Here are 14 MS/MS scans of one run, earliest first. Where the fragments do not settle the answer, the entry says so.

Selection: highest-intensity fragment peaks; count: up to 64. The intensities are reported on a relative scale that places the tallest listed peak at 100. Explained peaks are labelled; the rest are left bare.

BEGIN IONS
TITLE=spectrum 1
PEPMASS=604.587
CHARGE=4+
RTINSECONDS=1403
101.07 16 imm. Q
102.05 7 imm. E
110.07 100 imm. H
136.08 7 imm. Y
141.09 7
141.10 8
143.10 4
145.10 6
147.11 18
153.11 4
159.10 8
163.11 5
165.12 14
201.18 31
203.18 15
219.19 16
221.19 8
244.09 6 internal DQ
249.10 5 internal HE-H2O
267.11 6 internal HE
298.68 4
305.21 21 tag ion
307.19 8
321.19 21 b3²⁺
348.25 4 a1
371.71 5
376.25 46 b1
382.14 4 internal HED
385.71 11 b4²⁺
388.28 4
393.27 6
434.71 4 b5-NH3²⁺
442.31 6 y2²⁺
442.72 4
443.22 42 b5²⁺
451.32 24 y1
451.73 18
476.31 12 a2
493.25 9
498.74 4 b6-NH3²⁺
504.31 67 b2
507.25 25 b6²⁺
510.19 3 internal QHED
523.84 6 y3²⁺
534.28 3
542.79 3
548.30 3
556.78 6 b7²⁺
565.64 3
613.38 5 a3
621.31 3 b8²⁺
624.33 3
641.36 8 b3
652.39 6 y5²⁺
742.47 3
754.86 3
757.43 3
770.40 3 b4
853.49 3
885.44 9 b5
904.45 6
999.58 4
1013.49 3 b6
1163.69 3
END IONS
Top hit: (+304.21)-AQHEDQVEQYK(+304.21)K(+304.21)
Estimated probability: 0.99
Calculated mass: 2414.3322 Da
Order not shown by the fragments: none

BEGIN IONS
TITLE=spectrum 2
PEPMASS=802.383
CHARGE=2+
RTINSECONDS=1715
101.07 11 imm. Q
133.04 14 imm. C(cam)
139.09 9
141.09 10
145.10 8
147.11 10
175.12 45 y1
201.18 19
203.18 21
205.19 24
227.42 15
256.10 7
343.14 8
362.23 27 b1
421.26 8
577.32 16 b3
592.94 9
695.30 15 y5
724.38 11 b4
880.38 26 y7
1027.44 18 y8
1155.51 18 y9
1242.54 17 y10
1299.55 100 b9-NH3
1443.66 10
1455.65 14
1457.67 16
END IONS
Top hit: (+304.21)-GSQFGQSC(+57.02)C(+57.02)LR
Estimated probability: 0.99
Calculated mass: 1602.7550 Da
Protein's organism: Capra hircus
Order not shown by the fragments: G5-Q6, S7-L10

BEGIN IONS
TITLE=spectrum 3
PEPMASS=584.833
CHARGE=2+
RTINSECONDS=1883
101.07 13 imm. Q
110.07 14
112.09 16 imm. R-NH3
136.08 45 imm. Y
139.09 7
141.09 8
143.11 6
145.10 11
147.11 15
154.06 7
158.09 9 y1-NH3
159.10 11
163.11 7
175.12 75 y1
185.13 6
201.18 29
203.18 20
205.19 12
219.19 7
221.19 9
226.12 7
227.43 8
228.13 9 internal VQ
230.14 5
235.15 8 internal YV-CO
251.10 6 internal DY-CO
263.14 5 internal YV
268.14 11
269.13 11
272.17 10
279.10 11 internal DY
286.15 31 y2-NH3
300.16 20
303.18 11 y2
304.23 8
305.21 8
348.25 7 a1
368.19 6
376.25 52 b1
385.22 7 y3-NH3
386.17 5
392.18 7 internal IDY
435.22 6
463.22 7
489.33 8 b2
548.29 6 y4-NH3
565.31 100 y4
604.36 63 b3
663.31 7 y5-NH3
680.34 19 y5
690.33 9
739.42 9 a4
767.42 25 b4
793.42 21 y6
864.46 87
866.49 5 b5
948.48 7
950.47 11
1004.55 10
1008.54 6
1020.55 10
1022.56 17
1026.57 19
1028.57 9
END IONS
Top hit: (+304.21)-AIDYVQR
Estimated probability: 0.99
Calculated mass: 1167.6555 Da
Order not shown by the fragments: none

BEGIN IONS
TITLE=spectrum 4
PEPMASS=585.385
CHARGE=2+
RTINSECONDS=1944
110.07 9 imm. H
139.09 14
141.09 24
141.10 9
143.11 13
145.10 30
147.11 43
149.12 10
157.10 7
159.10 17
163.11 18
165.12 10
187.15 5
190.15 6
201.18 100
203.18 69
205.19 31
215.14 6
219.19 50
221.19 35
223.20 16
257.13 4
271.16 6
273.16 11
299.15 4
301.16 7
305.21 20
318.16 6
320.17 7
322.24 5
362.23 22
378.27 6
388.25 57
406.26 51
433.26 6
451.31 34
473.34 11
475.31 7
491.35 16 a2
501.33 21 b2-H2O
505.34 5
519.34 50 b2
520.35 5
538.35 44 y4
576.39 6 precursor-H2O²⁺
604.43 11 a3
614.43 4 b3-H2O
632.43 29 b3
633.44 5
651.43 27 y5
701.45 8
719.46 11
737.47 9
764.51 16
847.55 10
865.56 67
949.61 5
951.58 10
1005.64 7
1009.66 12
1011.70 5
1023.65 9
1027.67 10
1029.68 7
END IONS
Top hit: (+304.21)-LTIHLLR
Estimated probability: 0.35
Competing matches: (+304.21)-TLIHLLR (0.30); none of these (0.35)

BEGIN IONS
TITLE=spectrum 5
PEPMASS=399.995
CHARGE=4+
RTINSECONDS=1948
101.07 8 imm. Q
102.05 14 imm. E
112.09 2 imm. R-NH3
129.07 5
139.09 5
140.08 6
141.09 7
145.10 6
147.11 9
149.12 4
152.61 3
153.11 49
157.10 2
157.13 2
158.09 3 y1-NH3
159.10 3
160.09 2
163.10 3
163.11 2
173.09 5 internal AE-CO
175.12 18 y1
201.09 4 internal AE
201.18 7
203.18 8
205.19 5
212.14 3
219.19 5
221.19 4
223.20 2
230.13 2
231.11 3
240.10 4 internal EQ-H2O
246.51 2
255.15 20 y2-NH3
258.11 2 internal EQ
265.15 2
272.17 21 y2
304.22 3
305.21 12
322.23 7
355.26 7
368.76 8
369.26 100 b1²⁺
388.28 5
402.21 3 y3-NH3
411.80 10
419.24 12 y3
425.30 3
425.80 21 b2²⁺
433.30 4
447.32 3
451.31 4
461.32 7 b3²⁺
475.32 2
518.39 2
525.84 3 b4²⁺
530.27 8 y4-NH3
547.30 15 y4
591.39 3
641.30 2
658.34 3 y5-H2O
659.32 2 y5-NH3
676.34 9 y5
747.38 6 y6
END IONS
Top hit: (+304.21)-K(+304.21)LAEQFPR
Estimated probability: 0.99
Calculated mass: 1595.9609 Da
Order not shown by the fragments: none

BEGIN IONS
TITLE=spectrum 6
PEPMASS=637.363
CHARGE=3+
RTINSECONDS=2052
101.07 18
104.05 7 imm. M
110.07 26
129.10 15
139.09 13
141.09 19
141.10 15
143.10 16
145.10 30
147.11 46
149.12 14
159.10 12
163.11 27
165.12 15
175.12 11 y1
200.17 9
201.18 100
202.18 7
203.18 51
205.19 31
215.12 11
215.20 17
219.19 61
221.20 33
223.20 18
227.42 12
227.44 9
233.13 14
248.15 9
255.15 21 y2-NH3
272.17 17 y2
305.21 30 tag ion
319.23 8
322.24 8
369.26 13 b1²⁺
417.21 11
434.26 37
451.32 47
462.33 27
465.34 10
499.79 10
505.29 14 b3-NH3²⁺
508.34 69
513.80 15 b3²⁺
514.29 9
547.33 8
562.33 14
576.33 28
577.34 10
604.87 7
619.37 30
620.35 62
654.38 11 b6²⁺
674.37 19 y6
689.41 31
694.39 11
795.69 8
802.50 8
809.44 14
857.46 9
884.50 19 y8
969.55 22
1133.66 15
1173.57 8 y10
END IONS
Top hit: (+304.21)-K(+304.21)C(+57.02)EPIAMTVPR
Estimated probability: 0.90
Calculated mass: 1909.0739 Da
Order not shown by the fragments: C2-E3, P4-I5, M7-V9

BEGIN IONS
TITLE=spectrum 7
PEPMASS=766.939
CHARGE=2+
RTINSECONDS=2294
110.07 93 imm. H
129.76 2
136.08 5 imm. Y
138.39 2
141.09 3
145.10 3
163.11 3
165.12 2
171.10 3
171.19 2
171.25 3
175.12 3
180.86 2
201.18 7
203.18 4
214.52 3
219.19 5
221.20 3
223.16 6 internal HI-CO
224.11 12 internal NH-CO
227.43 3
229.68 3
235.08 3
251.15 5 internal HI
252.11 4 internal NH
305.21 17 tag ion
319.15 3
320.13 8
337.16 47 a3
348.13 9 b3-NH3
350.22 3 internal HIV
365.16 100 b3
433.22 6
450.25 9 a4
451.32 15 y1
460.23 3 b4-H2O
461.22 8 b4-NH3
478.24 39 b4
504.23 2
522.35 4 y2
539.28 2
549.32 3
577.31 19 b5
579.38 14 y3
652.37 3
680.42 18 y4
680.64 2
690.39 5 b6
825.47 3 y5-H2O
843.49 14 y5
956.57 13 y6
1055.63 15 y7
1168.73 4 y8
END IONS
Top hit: (+42.01)-ANHIVLYTGAK(+304.21)
Estimated probability: 0.99
Calculated mass: 1531.8665 Da
Order not shown by the fragments: A1-H3

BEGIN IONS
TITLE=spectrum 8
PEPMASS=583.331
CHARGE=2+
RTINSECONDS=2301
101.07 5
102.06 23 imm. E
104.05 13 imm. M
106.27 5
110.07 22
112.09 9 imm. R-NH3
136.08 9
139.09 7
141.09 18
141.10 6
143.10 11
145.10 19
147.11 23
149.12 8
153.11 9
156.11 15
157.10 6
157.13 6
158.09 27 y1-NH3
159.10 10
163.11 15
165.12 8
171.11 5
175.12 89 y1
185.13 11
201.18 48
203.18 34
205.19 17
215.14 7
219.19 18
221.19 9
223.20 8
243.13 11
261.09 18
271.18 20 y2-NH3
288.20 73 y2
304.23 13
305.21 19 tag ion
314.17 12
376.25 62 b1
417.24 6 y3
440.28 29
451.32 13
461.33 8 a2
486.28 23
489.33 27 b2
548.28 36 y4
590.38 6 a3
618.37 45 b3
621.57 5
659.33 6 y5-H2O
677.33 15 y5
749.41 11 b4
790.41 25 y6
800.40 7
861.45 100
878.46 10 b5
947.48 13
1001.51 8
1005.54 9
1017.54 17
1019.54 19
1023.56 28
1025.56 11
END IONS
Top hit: (+304.21)-AIEMELR
Estimated probability: 0.99
Calculated mass: 1164.6479 Da
Protein's organism: Capra hircus
Order not shown by the fragments: none

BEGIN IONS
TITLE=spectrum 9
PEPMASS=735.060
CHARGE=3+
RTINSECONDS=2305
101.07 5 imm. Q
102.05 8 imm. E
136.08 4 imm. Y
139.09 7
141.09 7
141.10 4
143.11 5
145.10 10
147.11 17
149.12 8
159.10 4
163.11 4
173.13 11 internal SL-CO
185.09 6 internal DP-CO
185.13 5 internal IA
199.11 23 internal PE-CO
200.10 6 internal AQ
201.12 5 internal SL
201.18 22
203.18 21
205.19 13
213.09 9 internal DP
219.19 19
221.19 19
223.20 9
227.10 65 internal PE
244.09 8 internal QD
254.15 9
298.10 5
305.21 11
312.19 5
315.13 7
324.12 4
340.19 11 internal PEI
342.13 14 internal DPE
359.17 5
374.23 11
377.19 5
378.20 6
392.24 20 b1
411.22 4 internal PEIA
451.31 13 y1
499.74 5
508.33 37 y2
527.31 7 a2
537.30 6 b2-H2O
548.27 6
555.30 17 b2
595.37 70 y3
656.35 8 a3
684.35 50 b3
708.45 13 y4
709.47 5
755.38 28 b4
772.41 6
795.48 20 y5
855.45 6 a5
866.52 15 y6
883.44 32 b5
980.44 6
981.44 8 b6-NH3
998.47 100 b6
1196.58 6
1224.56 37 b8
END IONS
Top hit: (+304.21)-SYEAQDPEIASLSGK(+304.21)
Estimated probability: 0.99
Calculated mass: 2202.1630 Da
Order not shown by the fragments: P7-E8

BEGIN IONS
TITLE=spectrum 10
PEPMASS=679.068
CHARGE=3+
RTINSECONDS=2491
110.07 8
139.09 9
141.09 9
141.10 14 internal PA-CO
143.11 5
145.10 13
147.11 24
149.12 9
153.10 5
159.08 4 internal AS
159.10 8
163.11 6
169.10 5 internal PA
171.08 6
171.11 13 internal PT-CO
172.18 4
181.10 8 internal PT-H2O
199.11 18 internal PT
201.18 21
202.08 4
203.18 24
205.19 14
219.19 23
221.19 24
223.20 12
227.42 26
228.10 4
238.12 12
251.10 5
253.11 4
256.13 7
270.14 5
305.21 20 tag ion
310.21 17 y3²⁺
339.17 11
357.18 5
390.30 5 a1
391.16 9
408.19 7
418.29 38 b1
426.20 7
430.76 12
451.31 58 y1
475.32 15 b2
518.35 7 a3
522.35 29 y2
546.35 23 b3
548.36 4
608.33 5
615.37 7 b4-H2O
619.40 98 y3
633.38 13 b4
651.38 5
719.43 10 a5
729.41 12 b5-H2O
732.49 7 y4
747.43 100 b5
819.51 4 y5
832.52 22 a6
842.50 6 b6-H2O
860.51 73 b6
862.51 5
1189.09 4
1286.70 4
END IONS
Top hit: (+304.21)-LGASNLPTGTSLPAK(+304.21)
Estimated probability: 0.99
Calculated mass: 2034.1935 Da
Order not shown by the fragments: P7-T10

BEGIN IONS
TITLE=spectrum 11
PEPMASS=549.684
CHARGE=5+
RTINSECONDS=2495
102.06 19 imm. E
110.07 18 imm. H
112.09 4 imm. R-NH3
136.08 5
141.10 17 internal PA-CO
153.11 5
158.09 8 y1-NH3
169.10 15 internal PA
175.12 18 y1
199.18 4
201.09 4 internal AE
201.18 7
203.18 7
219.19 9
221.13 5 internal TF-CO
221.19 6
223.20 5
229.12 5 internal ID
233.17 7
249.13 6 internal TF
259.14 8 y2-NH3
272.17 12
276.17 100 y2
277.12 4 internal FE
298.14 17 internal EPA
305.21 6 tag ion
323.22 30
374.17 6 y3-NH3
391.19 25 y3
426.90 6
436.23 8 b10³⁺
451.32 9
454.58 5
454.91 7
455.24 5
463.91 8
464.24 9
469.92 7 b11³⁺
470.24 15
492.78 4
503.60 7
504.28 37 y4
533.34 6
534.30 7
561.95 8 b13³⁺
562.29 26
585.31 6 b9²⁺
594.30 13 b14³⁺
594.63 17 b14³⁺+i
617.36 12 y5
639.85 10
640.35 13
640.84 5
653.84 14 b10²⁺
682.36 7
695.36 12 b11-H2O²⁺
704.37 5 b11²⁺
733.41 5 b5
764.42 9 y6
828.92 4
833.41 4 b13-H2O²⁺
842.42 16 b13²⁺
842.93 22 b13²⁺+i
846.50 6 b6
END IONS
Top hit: (+304.21)-VSGQGLHEGHTFEPAEFIIDTR
Estimated probability: 0.99
Calculated mass: 2743.3872 Da
Order not shown by the fragments: V1-G5, H7-G9, F12-E13, A15-E16

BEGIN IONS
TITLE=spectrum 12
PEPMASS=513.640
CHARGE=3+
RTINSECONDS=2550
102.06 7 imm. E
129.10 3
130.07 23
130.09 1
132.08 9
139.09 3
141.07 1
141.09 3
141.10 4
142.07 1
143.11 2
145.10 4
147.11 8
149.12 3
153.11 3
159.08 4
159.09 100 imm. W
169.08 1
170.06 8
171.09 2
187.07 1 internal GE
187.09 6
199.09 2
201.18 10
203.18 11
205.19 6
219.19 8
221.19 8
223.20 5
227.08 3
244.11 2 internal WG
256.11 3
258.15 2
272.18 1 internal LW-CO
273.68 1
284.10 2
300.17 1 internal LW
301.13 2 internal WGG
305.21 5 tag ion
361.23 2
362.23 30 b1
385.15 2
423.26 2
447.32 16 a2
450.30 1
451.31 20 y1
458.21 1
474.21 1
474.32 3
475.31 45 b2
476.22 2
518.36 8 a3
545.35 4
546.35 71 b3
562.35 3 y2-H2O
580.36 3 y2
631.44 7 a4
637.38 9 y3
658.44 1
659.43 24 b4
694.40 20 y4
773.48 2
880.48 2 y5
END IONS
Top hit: (+304.21)-GIALWGGEK(+304.21)
Estimated probability: 0.99
Calculated mass: 1537.9078 Da
Protein's organism: Capra hircus
Order not shown by the fragments: none

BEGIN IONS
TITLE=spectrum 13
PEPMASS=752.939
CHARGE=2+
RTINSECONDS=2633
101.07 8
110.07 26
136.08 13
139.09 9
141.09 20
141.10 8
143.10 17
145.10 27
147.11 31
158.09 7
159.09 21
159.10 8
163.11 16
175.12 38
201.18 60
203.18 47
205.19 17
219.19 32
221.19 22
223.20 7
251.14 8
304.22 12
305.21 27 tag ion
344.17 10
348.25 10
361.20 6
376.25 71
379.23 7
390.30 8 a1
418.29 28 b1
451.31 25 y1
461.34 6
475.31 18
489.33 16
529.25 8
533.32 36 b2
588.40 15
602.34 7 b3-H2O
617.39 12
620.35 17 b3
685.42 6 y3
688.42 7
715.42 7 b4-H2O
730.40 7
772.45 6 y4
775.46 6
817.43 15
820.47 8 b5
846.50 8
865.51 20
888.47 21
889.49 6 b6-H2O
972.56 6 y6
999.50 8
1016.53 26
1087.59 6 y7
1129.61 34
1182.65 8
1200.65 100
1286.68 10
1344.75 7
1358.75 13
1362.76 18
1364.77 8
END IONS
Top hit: (+304.21)-IDSLSSFK(+304.21)
Estimated probability: 0.90
Calculated mass: 1503.8758 Da
Protein's organism: Capra hircus
Order not shown by the fragments: S6-F7
Probably co-isolated: (+304.21)-ALQASALNAWR/2 at m/z 752.93, with y1 175.12, y2 361.20, b2 489.33, b3 617.39, b4 688.42, y6 730.40, b5 775.46, y7 817.43, b6 846.50, y8 888.47, y9 1016.53, y10 1129.61

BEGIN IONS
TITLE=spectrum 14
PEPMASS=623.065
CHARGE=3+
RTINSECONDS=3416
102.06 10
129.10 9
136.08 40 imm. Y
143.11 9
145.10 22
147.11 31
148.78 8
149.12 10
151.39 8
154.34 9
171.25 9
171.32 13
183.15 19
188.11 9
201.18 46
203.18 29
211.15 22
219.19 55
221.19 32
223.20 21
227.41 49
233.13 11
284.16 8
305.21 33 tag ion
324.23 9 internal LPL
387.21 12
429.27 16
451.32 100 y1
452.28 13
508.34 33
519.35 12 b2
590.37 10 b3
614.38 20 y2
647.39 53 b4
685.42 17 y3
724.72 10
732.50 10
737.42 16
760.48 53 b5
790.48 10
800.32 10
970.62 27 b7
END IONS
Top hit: (+304.21)-TLAGLPLLVAYK(+304.21)
Estimated probability: 0.99
Calculated mass: 1866.1804 Da
Protein's organism: Capra hircus
Order not shown by the fragments: T1-L2, P6-L7, L8-V9

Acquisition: Sample origin: Capra hircus. The sample: strain: Anhui white goat; material: ovary; itraq mix: prepubertal and pubertal ovaries. Cleaved with trypsin. Data acquired on Q Exactive HF.